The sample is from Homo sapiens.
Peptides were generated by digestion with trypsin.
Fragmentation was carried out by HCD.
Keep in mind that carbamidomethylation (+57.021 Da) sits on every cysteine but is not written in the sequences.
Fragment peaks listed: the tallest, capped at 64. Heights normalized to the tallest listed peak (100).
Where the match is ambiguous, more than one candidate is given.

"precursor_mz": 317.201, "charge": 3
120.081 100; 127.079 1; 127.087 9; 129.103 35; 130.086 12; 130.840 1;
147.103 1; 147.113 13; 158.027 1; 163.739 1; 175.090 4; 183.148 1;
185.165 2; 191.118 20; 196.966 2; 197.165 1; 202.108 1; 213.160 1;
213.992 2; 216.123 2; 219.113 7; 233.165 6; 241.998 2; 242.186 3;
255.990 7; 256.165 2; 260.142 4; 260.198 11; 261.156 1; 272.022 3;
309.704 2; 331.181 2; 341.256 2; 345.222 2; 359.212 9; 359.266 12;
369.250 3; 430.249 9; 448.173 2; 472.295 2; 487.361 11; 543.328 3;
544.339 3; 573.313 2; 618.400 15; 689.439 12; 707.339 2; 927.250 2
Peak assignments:
147.113,y1 +K
260.198,y2 +L
359.266,y3 +V
487.361,y4 +K
618.400,y5 +M
309.704,y5²⁺
689.439,y6 +A
345.222,y6²⁺
129.103,y1-H2O
130.086,y1-NH3
242.186,y2-H2O
341.256,y3-H2O
233.165,a2
185.165,internal VL-CO
191.118,internal FA-CO
213.160,internal VL
219.113,internal FA
260.142,internal MK
331.181,internal AMK
359.212,internal MKV
430.249,internal AMKV
472.295,internal MKVL
120.081,imm(F)
Match: IFAMKVLK - 99%
Elemental formula: C46H80N10O9S | Calculated monoisotopic mass: 948.5830 Da | Share of listed intensity explained: 83% | Protein match: Ribosomal protein S6 kinase beta-1 (RPS6KB1, P23443) | Protein positions: 119-126 | Measured neutral mass: 948.581 Da | Order not fixed by the main ion series: I1-F2